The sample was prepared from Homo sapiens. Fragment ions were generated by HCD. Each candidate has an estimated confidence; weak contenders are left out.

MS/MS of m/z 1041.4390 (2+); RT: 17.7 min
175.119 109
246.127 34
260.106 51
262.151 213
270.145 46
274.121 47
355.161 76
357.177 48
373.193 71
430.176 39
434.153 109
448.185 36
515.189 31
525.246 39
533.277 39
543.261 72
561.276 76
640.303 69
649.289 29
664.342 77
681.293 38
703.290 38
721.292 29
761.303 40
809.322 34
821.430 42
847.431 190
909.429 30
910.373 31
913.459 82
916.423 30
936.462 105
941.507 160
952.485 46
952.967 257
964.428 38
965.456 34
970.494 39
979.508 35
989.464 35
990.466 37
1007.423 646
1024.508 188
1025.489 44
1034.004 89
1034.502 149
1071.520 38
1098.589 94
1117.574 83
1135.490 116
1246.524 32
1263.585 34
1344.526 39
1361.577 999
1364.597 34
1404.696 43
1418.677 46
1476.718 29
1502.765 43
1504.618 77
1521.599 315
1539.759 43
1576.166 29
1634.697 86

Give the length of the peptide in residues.
Residues: 18.

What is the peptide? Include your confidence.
{"STVC[Carbamidomethyl]LC[Carbamidomethyl]PEQPTC[Carbamidomethyl]SNADSR": 0.99}

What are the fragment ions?
175.119	y1 +R
262.151	y2 +S
649.289	y6
809.322	y7 +C[Carbamidomethyl]
910.373	y8 +T
1007.423	y9 +P
1135.490	y10 +Q
1361.577	y12 +PE
681.293	y12++
1521.599	y13 +C[Carbamidomethyl]
761.303	y13++
1634.697	y14 +L
448.185	b4
561.276	b5 +L
721.292	b6 +C[Carbamidomethyl]
1246.524	y11-H2O
1344.526	y12-NH3
270.145	b3-H2O
430.176	b4-H2O
543.261	b5-H2O
703.290	b6-H2O
533.277	a5
246.127	internal C[Carbamidomethyl]L-CO
260.106	internal VC[Carbamidomethyl]
274.121	internal C[Carbamidomethyl]L
355.161	internal PEQ
373.193	internal VC[Carbamidomethyl]L
434.153	internal C[Carbamidomethyl]LC[Carbamidomethyl]
515.189	internal C[Carbamidomethyl]PEQ

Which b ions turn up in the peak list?
b4, b5 and b6.

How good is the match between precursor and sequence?
Taking 1041.4379 as the calculated m/z, the error equals +1.1 ppm.